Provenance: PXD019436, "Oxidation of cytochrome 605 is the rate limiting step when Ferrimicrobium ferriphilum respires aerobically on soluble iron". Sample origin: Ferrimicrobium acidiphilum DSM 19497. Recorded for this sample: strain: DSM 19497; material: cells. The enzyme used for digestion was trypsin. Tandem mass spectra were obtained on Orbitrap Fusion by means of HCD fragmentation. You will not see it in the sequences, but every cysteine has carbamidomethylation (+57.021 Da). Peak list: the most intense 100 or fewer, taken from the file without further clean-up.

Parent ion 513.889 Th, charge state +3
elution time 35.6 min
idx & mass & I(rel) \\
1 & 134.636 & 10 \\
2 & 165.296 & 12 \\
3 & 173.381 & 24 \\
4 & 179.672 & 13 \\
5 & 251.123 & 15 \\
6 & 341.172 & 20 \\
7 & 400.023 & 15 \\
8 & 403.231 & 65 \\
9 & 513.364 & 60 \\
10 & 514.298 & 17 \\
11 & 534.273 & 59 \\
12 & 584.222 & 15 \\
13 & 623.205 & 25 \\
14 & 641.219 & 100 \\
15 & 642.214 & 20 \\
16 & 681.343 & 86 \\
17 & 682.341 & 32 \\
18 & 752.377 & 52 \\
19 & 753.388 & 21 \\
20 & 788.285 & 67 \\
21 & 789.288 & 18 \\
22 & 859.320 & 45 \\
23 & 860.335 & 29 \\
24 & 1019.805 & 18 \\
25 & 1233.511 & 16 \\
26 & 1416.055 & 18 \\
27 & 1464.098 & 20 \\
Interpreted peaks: y3 +LDR (403.231), y4 +M (534.273), y5 +F (681.343), y5 2+ (341.172), y6 +A (752.377), b6 (641.219), b7 +F (788.285), b8 +A (859.320), b6-H2O (623.205), y5 13C (682.341), b7 13C (789.288)
Likeliest peptide: HGDDSEFAFMLDR, probability 0.90
Elemental formula: C66H94N18O23S
Intensity explained: 64%
Bond coverage: 5 of 12
Organism: Ferrimicrobium acidiphilum